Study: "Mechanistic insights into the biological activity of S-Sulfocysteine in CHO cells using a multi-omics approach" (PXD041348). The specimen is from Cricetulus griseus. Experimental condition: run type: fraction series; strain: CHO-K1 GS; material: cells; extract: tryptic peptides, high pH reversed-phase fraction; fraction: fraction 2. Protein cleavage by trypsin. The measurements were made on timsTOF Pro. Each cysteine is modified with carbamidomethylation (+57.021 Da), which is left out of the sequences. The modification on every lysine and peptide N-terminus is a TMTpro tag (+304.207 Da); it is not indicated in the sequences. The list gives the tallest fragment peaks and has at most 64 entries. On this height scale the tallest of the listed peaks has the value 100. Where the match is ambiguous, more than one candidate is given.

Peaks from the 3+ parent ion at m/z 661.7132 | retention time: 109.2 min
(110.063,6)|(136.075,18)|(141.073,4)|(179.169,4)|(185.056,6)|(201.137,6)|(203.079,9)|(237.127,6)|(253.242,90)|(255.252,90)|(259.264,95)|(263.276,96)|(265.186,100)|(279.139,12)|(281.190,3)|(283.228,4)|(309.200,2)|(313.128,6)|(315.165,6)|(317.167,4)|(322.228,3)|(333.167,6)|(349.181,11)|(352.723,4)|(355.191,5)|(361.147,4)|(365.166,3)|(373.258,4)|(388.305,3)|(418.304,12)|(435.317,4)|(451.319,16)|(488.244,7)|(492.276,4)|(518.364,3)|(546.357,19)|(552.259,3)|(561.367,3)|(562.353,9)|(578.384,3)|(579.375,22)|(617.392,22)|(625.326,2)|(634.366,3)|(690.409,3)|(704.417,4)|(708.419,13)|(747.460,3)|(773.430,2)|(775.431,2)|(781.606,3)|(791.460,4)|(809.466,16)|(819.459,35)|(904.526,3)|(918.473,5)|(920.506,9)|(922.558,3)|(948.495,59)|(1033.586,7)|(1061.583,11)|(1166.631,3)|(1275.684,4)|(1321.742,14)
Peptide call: LQASDELLTEQK
Assignment confidence: secure, 99%
PTMs: only the fixed ones; Chemical formula: C74[13C]14H149N17[15N]4O29; Error: -0.2 ppm; Bond coverage: 11 of 11; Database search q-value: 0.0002; Observed mass: 1982.118 Da
Interpreted peaks: b(6) (948.495), b(5) (819.459), b(3) (617.392), y(2) (579.375), b(2) (546.357), y(4) (809.466), y(1) (451.319), y(3) (708.419), b(1) (418.304), b(7) (1061.583), a(6) (920.506), y(2)-NH3 (562.353), a(7) (1033.586), b(4) (704.417), y(4)-H2O (791.460), y(5) (922.558), y(2)-H2O (561.367), y(3)-H2O (690.409), a(2) (518.364), y(5)-H2O (904.526)